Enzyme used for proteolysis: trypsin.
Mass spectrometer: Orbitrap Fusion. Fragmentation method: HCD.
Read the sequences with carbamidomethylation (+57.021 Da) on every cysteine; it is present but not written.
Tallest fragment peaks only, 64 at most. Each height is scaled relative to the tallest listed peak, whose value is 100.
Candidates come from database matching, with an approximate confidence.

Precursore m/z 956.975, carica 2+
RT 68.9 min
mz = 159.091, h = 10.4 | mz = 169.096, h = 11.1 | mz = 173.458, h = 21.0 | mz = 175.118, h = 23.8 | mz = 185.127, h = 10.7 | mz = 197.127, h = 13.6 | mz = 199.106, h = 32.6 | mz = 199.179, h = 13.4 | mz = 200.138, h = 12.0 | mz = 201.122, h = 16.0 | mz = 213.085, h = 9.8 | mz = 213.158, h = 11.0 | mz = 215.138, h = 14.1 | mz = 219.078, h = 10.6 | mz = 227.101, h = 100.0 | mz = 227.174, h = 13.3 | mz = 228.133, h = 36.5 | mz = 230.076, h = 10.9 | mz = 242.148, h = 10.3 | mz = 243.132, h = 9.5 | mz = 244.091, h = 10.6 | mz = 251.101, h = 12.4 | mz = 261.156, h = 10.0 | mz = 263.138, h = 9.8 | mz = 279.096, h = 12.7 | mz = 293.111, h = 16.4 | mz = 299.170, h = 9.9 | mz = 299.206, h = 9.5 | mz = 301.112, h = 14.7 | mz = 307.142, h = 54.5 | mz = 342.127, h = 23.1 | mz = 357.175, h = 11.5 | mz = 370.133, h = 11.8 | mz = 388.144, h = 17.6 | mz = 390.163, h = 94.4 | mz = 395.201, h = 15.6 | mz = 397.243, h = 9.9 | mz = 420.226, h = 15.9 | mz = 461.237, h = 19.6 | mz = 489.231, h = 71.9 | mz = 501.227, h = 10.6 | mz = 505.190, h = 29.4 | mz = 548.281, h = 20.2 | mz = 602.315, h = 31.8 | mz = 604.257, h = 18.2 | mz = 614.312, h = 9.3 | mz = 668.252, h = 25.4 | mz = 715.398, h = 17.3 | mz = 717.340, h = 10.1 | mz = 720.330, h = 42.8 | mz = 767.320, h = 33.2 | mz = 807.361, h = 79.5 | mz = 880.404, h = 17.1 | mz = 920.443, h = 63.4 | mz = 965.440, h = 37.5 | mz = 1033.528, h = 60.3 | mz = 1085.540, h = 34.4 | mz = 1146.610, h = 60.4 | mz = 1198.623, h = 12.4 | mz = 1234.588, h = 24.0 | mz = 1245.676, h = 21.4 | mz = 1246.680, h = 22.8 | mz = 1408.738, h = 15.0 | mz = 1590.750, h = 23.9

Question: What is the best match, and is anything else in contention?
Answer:
1. YDPEYVIILSGDQICK (prob. 99%)

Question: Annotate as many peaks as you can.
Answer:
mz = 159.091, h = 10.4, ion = n/a | mz = 169.096, h = 11.1, ion = n/a | mz = 173.458, h = 21.0, ion = n/a | mz = 175.118, h = 23.8, ion = n/a | mz = 185.127, h = 10.7, ion = n/a | mz = 197.127, h = 13.6, ion = n/a | mz = 199.106, h = 32.6, ion = n/a | mz = 199.179, h = 13.4, ion = n/a | mz = 200.138, h = 12.0, ion = n/a | mz = 201.122, h = 16.0, ion = n/a | mz = 213.085, h = 9.8, ion = n/a | mz = 213.158, h = 11.0, ion = n/a | mz = 215.138, h = 14.1, ion = n/a | mz = 219.078, h = 10.6, ion = n/a | mz = 227.101, h = 100.0, ion = n/a | mz = 227.174, h = 13.3, ion = n/a | mz = 228.133, h = 36.5, ion = n/a | mz = 230.076, h = 10.9, ion = n/a | mz = 242.148, h = 10.3, ion = n/a | mz = 243.132, h = 9.5, ion = n/a | mz = 244.091, h = 10.6, ion = n/a | mz = 251.101, h = 12.4, ion = a2 | mz = 261.156, h = 10.0, ion = n/a | mz = 263.138, h = 9.8, ion = n/a | mz = 279.096, h = 12.7, ion = b2 | mz = 293.111, h = 16.4, ion = n/a | mz = 299.170, h = 9.9, ion = n/a | mz = 299.206, h = 9.5, ion = n/a | mz = 301.112, h = 14.7, ion = internal GDQ | mz = 307.142, h = 54.5, ion = y2 | mz = 342.127, h = 23.1, ion = internal DPE | mz = 357.175, h = 11.5, ion = internal DQI | mz = 370.133, h = 11.8, ion = n/a | mz = 388.144, h = 17.6, ion = internal SGDQ | mz = 390.163, h = 94.4, ion = internal PEY | mz = 395.201, h = 15.6, ion = n/a | mz = 397.243, h = 9.9, ion = n/a | mz = 420.226, h = 15.9, ion = y3 | mz = 461.237, h = 19.6, ion = n/a | mz = 489.231, h = 71.9, ion = internal PEYV | mz = 501.227, h = 10.6, ion = n/a | mz = 505.190, h = 29.4, ion = b4 | mz = 548.281, h = 20.2, ion = y4 | mz = 602.315, h = 31.8, ion = internal PEYVI | mz = 604.257, h = 18.2, ion = n/a | mz = 614.312, h = 9.3, ion = n/a | mz = 668.252, h = 25.4, ion = b5 | mz = 715.398, h = 17.3, ion = internal PEYVII | mz = 717.340, h = 10.1, ion = n/a | mz = 720.330, h = 42.8, ion = y6 | mz = 767.320, h = 33.2, ion = b6 | mz = 807.361, h = 79.5, ion = y7 | mz = 880.404, h = 17.1, ion = b7 | mz = 920.443, h = 63.4, ion = y8 | mz = 965.440, h = 37.5, ion = n/a | mz = 1033.528, h = 60.3, ion = y9 | mz = 1085.540, h = 34.4, ion = n/a | mz = 1146.610, h = 60.4, ion = y10 | mz = 1198.623, h = 12.4, ion = n/a | mz = 1234.588, h = 24.0, ion = n/a | mz = 1245.676, h = 21.4, ion = y11 | mz = 1246.680, h = 22.8, ion = y11 M+1 | mz = 1408.738, h = 15.0, ion = y12 | mz = 1590.750, h = 23.9, ion = n/a

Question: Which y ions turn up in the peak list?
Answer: y2, y3, y4, y6, y7, y8, y9, y10, y11 and y12.